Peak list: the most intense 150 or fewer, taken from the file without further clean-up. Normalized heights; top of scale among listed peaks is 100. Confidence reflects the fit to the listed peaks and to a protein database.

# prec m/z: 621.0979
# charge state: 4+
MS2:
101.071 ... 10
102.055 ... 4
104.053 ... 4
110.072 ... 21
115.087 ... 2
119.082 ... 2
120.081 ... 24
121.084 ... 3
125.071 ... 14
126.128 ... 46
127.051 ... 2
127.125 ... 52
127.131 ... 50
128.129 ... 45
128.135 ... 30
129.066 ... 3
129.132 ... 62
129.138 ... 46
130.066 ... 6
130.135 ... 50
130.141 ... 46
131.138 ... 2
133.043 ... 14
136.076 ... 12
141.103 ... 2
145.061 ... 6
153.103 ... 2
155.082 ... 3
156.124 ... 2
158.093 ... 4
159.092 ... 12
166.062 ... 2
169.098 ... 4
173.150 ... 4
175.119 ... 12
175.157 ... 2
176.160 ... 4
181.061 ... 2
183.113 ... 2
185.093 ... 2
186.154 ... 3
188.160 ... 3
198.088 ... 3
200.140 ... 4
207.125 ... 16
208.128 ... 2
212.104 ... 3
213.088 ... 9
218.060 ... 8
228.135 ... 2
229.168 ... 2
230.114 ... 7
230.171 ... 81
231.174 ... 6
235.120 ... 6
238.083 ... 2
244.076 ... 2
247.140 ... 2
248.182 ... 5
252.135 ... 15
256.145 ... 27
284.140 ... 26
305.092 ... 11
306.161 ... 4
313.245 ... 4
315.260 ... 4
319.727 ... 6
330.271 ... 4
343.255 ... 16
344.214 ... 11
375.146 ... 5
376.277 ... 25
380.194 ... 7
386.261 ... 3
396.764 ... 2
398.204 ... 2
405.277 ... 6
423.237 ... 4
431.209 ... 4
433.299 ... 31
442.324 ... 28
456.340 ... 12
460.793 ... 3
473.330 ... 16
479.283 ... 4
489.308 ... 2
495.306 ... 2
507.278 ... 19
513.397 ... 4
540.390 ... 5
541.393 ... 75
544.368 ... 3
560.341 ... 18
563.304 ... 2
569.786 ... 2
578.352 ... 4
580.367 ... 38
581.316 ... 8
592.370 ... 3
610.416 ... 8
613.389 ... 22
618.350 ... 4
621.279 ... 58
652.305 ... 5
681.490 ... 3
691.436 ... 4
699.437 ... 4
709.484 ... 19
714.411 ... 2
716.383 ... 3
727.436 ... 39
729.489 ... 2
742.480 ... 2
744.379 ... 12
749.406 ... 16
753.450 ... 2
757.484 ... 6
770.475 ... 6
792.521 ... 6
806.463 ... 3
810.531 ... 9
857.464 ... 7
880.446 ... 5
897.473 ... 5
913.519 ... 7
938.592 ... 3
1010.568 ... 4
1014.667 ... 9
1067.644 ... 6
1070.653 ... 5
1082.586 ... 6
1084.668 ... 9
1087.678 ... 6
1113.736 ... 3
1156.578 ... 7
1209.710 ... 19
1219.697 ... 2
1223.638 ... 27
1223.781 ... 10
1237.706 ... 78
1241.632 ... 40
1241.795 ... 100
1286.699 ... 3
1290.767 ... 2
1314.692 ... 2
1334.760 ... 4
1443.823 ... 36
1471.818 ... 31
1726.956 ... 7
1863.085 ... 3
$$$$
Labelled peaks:
  376.28 y1 +K(+229.16)
  433.30 y2 +G
  580.37 y3 +F
  727.44 y4 +F
  913.52 y5 +W
  1010.57 y6 +P
  344.21 b1 +(+229.16)-N
  507.28 b2 +Y
  749.41 b4 +IE
  880.45 b5 +M
  1237.71 b6 +K(+229.16)
  1334.76 b7 +P
  1471.82 b8 +H
  1219.70 b6-H2O
  479.28 a2
  592.37 a3
  1209.71 a6
  1443.82 a8
  431.21 PWF internal
  618.35 EMK(+229.16) internal
  102.06 immonium E
  104.05 immonium M
  110.07 immonium H
  120.08 immonium F
  136.08 immonium Y
  159.09 immonium W
  230.17 tag ion
  126.13 reporter
  127.13 reporter
  127.13 reporter
  128.13 reporter
  128.14 reporter
  129.13 reporter
  129.14 reporter
  130.14 reporter
  130.14 reporter
  131.14 reporter
  121.08 immonium F 13C
  231.17 tag ion 13C
Peptide call: (+229.16)-NYIEMK(+229.16)PHPWFFGK(+229.16) [99%]
Mods: a TMT 6/10/11-plex tag on the N-terminus, a TMT 6/10/11-plex tag on K6 and a TMT 6/10/11-plex tag on K14
Monoisotopic mass: 2480.3647 Da
Precursor error: -0.9 ppm
Matched intensity: 51%
Protein match: Growth factor receptor-bound protein 2 (GRB2, P62993)
Order not fixed by the main ion series: I3-E4

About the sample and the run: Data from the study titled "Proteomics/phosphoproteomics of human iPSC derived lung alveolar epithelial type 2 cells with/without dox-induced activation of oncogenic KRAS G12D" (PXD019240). Sample species: Homo sapiens. Sample details: strain: iPSC line with NKX2-1 GFP and SFTPC tdTomato reporters; material: iPSC-derived alveolar epithelial type 2 cells; genotype: doxycycline-inducible KRAS G12D in AAVS1; extract: whole proteome; tmt mix: doxycycline vs vehicle. The proteins had been digested by trypsin. Measurements were performed with Q Exactive HF-X as the instrument. Where isotope peaks gave a fragment's charge, it was converted to its singly charged m/z.